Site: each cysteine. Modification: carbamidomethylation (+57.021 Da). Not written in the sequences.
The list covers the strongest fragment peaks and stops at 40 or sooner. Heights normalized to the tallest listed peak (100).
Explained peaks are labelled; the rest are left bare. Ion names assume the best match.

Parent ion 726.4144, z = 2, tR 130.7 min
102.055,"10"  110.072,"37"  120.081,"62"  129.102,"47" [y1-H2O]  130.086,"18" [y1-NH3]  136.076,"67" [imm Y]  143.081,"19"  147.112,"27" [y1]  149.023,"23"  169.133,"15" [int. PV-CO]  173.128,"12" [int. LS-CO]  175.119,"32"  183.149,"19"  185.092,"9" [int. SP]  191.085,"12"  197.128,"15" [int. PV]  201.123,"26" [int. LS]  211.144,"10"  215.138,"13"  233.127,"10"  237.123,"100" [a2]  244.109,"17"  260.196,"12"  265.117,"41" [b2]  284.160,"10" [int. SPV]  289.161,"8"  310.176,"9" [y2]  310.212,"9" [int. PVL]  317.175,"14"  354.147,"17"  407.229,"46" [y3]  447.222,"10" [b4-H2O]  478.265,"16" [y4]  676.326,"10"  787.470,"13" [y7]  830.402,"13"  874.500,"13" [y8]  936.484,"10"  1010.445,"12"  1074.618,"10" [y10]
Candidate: TYLSISPVLAPYK
Confidence in the match: good
Mods: none
Elemental formula: C70H110N14O19
Monoisotopic mass: 1450.8072 Da
Backbone bonds with an ion: 8 of 12
Measured neutral mass: 1450.814 Da

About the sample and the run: This one is from Schistosoma mansoni. Conditions of this sample: material: male posterior third (back end); time: adult, 45 days after mouse infection; sex: male. The sample was digested using trypsin.